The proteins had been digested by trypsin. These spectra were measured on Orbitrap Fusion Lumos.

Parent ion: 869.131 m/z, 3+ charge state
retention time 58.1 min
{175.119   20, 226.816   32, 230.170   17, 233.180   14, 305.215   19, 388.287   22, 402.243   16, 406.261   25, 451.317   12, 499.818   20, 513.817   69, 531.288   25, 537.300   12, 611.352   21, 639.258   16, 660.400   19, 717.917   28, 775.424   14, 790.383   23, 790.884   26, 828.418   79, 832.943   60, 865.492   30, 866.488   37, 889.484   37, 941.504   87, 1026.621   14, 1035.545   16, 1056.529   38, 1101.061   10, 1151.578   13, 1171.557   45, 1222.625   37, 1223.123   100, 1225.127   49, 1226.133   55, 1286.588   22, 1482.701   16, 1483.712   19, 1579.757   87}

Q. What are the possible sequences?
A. [TMTpro]-TMGK[TMTpro]PPVDDDIPAEEQVR (very high, 99%)

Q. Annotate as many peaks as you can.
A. 1579.757 -> y14; 941.504 -> y8; 828.418 -> y7; 513.817 -> b4++; 832.943 -> b10++; 1171.557 -> y10; 1056.529 -> y9; 889.484 -> b11++; 717.917 -> b8++; 790.884 -> y14++ isotope; 406.261 -> b1; 531.288 -> y4; 790.383 -> y14++; 1286.588 -> y11; 175.119 -> y1; 1483.712 -> y13 isotope; 305.215 -> cleaved tag; 660.400 -> b7++; 402.243 -> y3; 1482.701 -> y13; 639.258 -> internal PPVDDD; 775.424 -> b9++; 1026.621 -> b4; 537.300 -> b2

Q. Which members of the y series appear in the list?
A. y1, y3, y4, y7, y8, y9, y10, y11, y13 and y14.

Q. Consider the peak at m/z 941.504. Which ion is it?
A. That's y8 at m/z 941.504, in other words the last 8 residues (IPAEEQVR), charge 1+.

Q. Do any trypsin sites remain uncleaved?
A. Missed sites: 0.

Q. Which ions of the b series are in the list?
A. b1, b2, b4, b7, b8, b9, b10 and b11.